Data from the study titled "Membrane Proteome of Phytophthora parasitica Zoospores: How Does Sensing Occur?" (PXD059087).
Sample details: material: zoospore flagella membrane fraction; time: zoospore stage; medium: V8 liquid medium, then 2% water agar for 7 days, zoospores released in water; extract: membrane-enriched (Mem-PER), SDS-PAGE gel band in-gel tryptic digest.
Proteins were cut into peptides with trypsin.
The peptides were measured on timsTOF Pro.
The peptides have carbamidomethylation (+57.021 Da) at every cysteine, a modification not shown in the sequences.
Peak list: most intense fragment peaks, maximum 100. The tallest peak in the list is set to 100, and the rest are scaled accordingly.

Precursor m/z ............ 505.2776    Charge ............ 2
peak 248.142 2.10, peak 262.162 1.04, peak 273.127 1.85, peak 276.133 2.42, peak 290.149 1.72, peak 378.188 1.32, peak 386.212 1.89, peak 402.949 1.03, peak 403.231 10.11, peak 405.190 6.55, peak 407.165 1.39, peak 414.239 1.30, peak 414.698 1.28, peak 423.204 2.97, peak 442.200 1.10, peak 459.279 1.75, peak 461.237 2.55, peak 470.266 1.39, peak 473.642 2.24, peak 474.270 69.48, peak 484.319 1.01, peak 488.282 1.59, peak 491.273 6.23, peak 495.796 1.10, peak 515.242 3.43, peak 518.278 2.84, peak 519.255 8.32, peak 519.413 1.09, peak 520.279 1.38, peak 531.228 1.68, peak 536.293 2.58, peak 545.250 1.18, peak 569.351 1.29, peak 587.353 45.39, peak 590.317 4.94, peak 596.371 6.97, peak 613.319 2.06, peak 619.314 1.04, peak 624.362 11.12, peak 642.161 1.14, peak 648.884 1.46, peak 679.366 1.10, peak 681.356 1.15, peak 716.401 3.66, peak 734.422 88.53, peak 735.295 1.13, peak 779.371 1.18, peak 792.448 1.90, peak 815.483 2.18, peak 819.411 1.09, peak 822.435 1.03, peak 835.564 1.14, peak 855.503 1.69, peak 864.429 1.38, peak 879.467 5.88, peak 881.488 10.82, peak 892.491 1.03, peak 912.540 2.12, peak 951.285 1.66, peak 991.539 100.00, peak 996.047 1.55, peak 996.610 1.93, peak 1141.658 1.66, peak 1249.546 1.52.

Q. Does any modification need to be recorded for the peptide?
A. No, nothing to report.

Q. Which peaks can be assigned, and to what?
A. y2 +DR = 290.149 | y3 +I = 403.231 | y4 +A = 474.270 | y5 +I = 587.353 | y6 +F = 734.422 | y7 +F = 881.488 | b2 +QF = 276.133 | b3 +F = 423.204 | b4 +I = 536.293 | y5-H2O = 569.351 | y6-H2O = 716.401 | b3-H2O = 405.190 | b4-H2O = 518.278 | b4-NH3 = 519.255 | a2 = 248.142

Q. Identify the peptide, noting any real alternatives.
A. QFFIAIDR 99%

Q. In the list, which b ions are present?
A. b2, b3 and b4.

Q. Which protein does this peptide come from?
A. RNA helicase (AM587_10009603, W2K4Z6), residues 253 to 260.

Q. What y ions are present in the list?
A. y2, y3, y4, y5, y6 and y7.

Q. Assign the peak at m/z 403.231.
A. Peak m/z 403.231 -> y3: the last 3 residues (IDR), charge 1+.